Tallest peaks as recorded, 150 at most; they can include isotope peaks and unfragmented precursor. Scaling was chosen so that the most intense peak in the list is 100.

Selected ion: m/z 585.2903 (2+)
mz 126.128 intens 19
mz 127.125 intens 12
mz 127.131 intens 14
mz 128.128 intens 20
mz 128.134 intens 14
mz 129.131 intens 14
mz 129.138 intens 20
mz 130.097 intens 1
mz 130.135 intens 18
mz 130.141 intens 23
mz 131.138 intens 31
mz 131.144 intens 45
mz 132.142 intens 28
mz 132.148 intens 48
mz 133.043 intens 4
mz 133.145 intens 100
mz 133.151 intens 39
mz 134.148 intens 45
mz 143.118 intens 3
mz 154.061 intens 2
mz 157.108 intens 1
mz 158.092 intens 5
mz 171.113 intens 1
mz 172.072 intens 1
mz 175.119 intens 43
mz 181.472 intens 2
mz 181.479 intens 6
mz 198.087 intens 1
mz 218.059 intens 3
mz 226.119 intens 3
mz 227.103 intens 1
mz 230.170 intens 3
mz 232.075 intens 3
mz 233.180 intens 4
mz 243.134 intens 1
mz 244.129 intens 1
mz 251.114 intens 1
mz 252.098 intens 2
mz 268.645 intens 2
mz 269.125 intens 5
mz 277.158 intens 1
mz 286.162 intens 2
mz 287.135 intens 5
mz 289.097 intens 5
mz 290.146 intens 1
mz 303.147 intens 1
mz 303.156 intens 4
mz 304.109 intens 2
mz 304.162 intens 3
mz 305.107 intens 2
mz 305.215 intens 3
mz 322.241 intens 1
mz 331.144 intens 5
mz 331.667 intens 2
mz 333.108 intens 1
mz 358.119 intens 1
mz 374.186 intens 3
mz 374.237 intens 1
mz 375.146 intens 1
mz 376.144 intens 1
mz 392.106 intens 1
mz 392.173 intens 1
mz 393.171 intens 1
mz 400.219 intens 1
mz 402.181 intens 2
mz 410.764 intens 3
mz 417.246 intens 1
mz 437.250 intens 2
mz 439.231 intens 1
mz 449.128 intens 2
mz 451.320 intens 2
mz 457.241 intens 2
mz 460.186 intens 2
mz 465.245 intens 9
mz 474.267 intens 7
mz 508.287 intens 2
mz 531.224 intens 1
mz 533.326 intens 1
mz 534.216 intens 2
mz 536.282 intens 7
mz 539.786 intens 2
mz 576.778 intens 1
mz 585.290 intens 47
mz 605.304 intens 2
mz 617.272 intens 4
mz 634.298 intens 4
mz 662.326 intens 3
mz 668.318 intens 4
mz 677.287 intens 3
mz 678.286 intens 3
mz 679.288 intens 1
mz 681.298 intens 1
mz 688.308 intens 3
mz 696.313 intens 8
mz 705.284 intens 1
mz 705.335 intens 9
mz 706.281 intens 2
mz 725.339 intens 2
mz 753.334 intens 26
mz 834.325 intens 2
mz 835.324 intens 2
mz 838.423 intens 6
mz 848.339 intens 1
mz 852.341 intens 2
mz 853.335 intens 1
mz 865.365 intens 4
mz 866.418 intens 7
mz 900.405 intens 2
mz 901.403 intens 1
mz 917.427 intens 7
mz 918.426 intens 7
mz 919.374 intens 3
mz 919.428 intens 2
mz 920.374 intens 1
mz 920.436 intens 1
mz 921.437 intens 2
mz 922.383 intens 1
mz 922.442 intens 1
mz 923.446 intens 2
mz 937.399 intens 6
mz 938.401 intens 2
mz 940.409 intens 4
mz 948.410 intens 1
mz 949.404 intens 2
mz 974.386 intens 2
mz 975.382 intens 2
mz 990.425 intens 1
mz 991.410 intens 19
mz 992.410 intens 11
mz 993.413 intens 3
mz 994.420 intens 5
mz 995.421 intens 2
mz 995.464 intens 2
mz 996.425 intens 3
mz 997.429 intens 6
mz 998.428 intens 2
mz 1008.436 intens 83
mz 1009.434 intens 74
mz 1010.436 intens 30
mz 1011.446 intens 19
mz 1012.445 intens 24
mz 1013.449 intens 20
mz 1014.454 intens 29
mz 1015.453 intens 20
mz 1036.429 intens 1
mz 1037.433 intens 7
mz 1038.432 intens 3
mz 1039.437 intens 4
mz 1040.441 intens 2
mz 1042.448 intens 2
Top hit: (tmtpro)-C(cam)AC(cam)GIER, 99%
Calculated mass: 1168.5654 Da; Precursor mass error: +0.6 ppm; Intensity explained: 57%; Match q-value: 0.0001; Neutral mass: 1168.566 Da; Order taken from the database: none
Identified fragments: y1 at 175.119 | y3 at 417.246 | y4 at 474.267 | y5 at 634.298 | y6 at 705.335 | b1 at 465.245 | b2 at 536.282 | b3 at 696.313 | b4 at 753.334 | b5 at 866.418 | b6 at 995.464 | y1-H2O at 157.108 | y1-NH3 at 158.092 | y2-NH3 at 287.135 | y3-NH3 at 400.219 | y4-NH3 at 457.241 | y5-NH3 at 617.272 | y6-NH3 at 688.308 | a1 at 437.250 | a2 at 508.287 | a3 at 668.318 | a4 at 725.339 | a5 at 838.423 | precursor-NH3++ at 576.778 | precursor++ at 585.290 | int(AC(cam)G) at 289.097 | int(C(cam)GI) at 331.144 | int(AC(cam)GI) at 402.181 | int(C(cam)GIE) at 460.186 | imm(C(cam)) at 133.043 | whole tag at 305.215 | reporter at 126.128 | reporter at 127.125 | reporter at 127.131 | reporter at 128.128 | reporter at 128.134 | reporter at 129.131 | reporter at 129.138 | reporter at 130.135 | reporter at 130.141 | reporter at 131.138 | reporter at 131.144 | reporter at 132.142 | reporter at 132.148 | reporter at 133.145 | reporter at 133.151 | reporter at 134.148

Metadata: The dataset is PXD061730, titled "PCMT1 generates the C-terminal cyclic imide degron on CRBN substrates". The study covers Homo sapiens and Mus musculus. Sample details: run type: fraction series; material: hippocampus; tmt channels: wild type and Crbn knockout mice (4 each); fraction: 14. Digestion of the proteins employed trypsin. The measurements used Orbitrap Eclipse as the mass spectrometer and HCD for fragmentation.